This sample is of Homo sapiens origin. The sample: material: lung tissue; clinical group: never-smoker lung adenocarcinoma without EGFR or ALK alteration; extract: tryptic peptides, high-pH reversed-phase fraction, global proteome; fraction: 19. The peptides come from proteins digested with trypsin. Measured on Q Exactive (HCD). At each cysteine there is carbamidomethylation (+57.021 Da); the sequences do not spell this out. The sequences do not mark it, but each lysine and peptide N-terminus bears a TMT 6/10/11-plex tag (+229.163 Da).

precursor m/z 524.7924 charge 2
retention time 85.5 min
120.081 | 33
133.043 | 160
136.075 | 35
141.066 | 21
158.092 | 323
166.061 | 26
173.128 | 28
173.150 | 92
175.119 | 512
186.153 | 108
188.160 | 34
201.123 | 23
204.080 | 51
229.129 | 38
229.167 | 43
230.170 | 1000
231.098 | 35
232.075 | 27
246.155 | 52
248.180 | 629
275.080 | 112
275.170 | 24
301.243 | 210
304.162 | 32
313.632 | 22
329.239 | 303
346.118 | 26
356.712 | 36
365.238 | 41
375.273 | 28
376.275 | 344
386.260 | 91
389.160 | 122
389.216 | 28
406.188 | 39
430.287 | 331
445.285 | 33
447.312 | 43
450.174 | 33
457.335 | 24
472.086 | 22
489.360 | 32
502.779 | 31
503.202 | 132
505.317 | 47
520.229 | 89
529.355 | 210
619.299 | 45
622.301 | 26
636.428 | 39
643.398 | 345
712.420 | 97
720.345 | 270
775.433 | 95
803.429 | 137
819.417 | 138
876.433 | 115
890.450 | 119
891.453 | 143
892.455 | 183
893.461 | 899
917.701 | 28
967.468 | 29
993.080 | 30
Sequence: VTVNCAR - 99%
Formula: C40[13C]4H78N13[15N]O13S; Precursor mass error: +0.4 ppm; Cleavages seen: 6 of 6; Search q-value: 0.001; Neutral mass: 1047.570 Da; Order not shown by the fragments: none
What each peak is: 133.043 (imm C(cam)), 158.092 (y1-17), 175.119 (y1), 229.129 (y2-17), 230.170 (intact tag), 246.155 (y2), 301.243 (a1), 329.239 (b1), 346.118 (internal-NCA), 389.160 (y3-17), 406.188 (y3), 430.287 (b2), 503.202 (y4-17), 520.229 (y4), 529.355 (b3), 619.299 (y5), 643.398 (b4), 720.345 (y6), 775.433 (a5), 803.429 (b5)